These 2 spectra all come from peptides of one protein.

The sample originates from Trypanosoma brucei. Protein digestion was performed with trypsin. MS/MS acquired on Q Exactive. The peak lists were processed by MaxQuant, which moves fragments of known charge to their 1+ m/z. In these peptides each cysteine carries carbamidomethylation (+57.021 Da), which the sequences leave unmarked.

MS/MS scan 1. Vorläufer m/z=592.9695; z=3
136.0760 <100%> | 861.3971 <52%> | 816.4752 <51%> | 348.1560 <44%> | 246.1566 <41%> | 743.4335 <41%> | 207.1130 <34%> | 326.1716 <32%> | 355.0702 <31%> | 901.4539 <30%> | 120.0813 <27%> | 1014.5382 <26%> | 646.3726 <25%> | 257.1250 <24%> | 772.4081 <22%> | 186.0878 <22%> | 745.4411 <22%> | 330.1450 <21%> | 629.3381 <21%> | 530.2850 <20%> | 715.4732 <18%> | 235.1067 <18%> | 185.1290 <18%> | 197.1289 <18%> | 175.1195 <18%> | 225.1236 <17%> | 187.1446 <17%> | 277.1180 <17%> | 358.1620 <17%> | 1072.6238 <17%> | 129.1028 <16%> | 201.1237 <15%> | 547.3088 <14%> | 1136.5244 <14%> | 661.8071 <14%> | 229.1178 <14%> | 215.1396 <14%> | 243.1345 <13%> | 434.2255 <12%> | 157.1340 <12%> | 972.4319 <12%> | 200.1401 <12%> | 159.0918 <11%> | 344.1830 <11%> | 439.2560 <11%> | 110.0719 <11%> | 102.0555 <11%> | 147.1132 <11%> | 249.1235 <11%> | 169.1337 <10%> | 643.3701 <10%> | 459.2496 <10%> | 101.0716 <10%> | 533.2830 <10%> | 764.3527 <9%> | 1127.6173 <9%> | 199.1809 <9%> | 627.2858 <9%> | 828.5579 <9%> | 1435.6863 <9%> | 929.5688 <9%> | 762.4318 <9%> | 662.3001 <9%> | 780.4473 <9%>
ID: YAASEQLLEEIAFHR
Est. probability: 0.99
Peak annotations:
136.0760 <100%> <imm. Y> | 861.3971 <52%> <?> | 816.4752 <51%> <?> | 348.1560 <44%> <?> | 246.1566 <41%> <?> | 743.4335 <41%> <?> | 207.1130 <34%> <a2> | 326.1716 <32%> <?> | 355.0702 <31%> <?> | 901.4539 <30%> <y7> | 120.0813 <27%> <imm. F> | 1014.5382 <26%> <y8> | 646.3726 <25%> <?> | 257.1250 <24%> <?> | 772.4081 <22%> <y6> | 186.0878 <22%> <?> | 745.4411 <22%> <?> | 330.1450 <21%> <?> | 629.3381 <21%> <?> | 530.2850 <20%> <y4> | 715.4732 <18%> <?> | 235.1067 <18%> <b2> | 185.1290 <18%> <?> | 197.1289 <18%> <?> | 175.1195 <18%> <y1> | 225.1236 <17%> <?> | 187.1446 <17%> <?> | 277.1180 <17%> <?> | 358.1620 <17%> <?> | 1072.6238 <17%> <?> | 129.1028 <16%> <?> | 201.1237 <15%> <?> | 547.3088 <14%> <?> | 1136.5244 <14%> <?> | 661.8071 <14%> <?> | 229.1178 <14%> <?> | 215.1396 <14%> <?> | 243.1345 <13%> <?> | 434.2255 <12%> <?> | 157.1340 <12%> <?> | 972.4319 <12%> <?> | 200.1401 <12%> <?> | 159.0918 <11%> <?> | 344.1830 <11%> <?> | 439.2560 <11%> <?> | 110.0719 <11%> <imm. H> | 102.0555 <11%> <imm. E> | 147.1132 <11%> <?> | 249.1235 <11%> <?> | 169.1337 <10%> <?> | 643.3701 <10%> <y5> | 459.2496 <10%> <y3> | 101.0716 <10%> <imm. Q> | 533.2830 <10%> <?> | 764.3527 <9%> <?> | 1127.6173 <9%> <y9> | 199.1809 <9%> <?> | 627.2858 <9%> <?> | 828.5579 <9%> <?> | 1435.6863 <9%> <?> | 929.5688 <9%> <?> | 762.4318 <9%> <?> | 662.3001 <9%> <?> | 780.4473 <9%> <?>

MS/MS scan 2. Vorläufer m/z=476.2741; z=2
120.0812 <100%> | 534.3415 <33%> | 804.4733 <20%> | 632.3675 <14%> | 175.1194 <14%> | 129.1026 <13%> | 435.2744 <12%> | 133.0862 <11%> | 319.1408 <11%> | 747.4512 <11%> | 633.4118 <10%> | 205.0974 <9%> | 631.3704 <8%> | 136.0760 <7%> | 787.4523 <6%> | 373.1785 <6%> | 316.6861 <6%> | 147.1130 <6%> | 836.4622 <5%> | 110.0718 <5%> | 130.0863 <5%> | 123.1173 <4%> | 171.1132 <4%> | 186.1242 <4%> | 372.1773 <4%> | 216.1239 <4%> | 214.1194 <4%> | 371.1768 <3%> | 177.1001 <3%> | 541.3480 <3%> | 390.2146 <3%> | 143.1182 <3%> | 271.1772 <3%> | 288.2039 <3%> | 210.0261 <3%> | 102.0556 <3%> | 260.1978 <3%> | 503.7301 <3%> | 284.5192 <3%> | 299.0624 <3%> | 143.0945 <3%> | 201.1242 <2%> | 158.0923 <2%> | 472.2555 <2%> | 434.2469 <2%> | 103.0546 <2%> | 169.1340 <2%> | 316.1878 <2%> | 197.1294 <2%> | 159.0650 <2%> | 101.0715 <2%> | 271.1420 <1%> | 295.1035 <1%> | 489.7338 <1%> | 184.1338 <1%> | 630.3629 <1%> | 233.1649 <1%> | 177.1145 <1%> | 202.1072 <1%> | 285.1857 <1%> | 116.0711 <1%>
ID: FGNVVFLR
Est. probability: 0.99
Peak annotations:
120.0812 <100%> <imm. F> | 534.3415 <33%> <y4> | 804.4733 <20%> <y7> | 632.3675 <14%> <?> | 175.1194 <14%> <y1> | 129.1026 <13%> <?> | 435.2744 <12%> <y3> | 133.0862 <11%> <?> | 319.1408 <11%> <b3> | 747.4512 <11%> <y6> | 633.4118 <10%> <y5> | 205.0974 <9%> <b2> | 631.3704 <8%> <?> | 136.0760 <7%> <?> | 787.4523 <6%> <y7-NH3> | 373.1785 <6%> <?> | 316.6861 <6%> <?> | 147.1130 <6%> <?> | 836.4622 <5%> <?> | 110.0718 <5%> <?> | 130.0863 <5%> <?> | 123.1173 <4%> <?> | 171.1132 <4%> <?> | 186.1242 <4%> <internal NV-CO> | 372.1773 <4%> <?> | 216.1239 <4%> <?> | 214.1194 <4%> <internal NV> | 371.1768 <3%> <?> | 177.1001 <3%> <a2> | 541.3480 <3%> <?> | 390.2146 <3%> <?> | 143.1182 <3%> <?> | 271.1772 <3%> <y2-NH3> | 288.2039 <3%> <y2> | 210.0261 <3%> <?> | 102.0556 <3%> <?> | 260.1978 <3%> <?> | 503.7301 <3%> <?> | 284.5192 <3%> <?> | 299.0624 <3%> <?> | 143.0945 <3%> <?> | 201.1242 <2%> <?> | 158.0923 <2%> <y1-NH3> | 472.2555 <2%> <?> | 434.2469 <2%> <?> | 103.0546 <2%> <?> | 169.1340 <2%> <?> | 316.1878 <2%> <?> | 197.1294 <2%> <?> | 159.0650 <2%> <?> | 101.0715 <2%> <?> | 271.1420 <1%> <internal GNV> | 295.1035 <1%> <?> | 489.7338 <1%> <?> | 184.1338 <1%> <?> | 630.3629 <1%> <?> | 233.1649 <1%> <?> | 177.1145 <1%> <?> | 202.1072 <1%> <?> | 285.1857 <1%> <?> | 116.0711 <1%> <?>

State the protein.
Uncharacterized protein (Tb07.21H15.460, Q57XR8).